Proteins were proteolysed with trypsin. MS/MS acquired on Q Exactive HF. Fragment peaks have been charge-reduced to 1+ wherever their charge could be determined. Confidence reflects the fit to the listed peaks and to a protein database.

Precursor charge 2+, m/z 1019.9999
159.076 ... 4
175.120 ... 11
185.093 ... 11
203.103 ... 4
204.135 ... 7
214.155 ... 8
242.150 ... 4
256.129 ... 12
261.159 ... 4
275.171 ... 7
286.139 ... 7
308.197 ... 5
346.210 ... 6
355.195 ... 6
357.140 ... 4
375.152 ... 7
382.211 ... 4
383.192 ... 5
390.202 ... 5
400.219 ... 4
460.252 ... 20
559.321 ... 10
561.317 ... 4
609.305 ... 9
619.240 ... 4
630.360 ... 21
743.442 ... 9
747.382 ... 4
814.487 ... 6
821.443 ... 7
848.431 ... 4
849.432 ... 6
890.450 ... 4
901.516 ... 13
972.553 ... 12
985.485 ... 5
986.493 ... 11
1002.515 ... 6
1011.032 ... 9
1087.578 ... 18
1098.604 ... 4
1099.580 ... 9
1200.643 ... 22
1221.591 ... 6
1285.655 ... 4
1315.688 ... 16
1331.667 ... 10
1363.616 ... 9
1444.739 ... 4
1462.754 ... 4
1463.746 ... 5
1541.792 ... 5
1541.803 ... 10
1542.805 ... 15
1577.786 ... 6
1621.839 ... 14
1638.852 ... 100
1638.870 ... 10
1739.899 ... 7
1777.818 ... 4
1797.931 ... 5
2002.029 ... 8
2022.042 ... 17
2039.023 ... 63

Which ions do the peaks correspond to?
204.135: y(2) +GK, 275.171: y(3) +A, 346.210: y(4) +A, 460.252: y(5) +N, 559.321: y(6) +V, 630.360: y(7) +A, 743.442: y(8) +I, 814.487: y(9) +A, 901.516: y(10) +S, 972.553: y(11) +A, 1087.578: y(12) +D, 1315.688: y(14) +DL, 1462.754: y(15) +F, 1577.786: y(16) +D, 203.103: b(2) +TT, 1444.739: y(15)-H2O, 185.093: b(2)-H2O, 286.139: b(3)-H2O, 375.152: int(TGTD), 1463.746: y(15) isotope

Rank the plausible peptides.
* TTTGTDFDLDASAIAVNAAGK (prob. 0.99)

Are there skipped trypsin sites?
No missed sites.